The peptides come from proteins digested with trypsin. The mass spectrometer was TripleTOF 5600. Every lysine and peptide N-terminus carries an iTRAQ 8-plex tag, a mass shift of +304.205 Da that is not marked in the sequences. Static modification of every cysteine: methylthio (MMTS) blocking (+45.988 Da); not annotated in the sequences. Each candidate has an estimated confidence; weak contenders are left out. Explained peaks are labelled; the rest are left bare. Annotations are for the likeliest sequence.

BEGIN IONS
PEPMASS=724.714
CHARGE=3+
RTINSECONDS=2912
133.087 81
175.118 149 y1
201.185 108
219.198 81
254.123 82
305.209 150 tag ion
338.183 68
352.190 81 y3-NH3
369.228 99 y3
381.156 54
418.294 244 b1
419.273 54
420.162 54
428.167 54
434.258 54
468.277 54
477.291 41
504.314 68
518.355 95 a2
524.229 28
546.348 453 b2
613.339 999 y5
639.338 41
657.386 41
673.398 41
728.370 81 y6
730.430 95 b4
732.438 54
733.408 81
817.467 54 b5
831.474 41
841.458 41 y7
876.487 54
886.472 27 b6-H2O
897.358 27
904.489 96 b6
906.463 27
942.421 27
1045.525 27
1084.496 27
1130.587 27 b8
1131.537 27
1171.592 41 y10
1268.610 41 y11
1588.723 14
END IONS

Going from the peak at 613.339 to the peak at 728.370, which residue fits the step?
The distance between the peaks is 115.031, which fits the residue mass of aspartate (D), 115.027.

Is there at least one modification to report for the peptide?
Nope.

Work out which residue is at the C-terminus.
It is arginine (R).

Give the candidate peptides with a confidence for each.
LQPSSSPENSLDPFPPR (confidence 99%)

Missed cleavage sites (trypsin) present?
No, none.

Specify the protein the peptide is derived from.
Ataxin-2-like protein (ATXN2L, Q8WWM7), residues 554 to 570.

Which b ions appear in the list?
b1, b2, b4, b5, b6 and b8.